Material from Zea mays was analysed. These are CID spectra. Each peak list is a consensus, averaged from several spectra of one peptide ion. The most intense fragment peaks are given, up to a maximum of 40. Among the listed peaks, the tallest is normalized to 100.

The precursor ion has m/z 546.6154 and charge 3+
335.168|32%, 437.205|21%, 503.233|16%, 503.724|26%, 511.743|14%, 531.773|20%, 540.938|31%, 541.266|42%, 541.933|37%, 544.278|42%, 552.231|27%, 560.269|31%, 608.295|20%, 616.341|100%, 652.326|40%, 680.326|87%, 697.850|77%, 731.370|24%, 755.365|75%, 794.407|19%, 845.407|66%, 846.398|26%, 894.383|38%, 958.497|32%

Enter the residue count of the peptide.
It contains 15 residues.

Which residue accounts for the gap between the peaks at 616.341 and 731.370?
gap=115.029; residue=aspartate (D); residue mass=115.027

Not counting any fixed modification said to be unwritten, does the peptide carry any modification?
Yes. The peptide carries the following: deamidation on N2.

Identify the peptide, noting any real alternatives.
KN(deam)GEIHLNDPLAMGK (confident)

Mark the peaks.
* 335.168 = y3
* 437.205 = internal GEIH
* 503.233 = b9-NH3²⁺
* 511.743 = b9²⁺
* 540.938 = precursor-NH3³⁺
* 541.266 = precursor-NH3³⁺ 13C
* 560.269 = b10²⁺
* 608.295 = b11-NH3²⁺
* 616.341 = y6
* 652.326 = b12²⁺
* 680.326 = b6
* 697.850 = y13²⁺
* 731.370 = y7
* 755.365 = y14²⁺
* 845.407 = y8
* 846.398 = y8 13C
* 958.497 = y9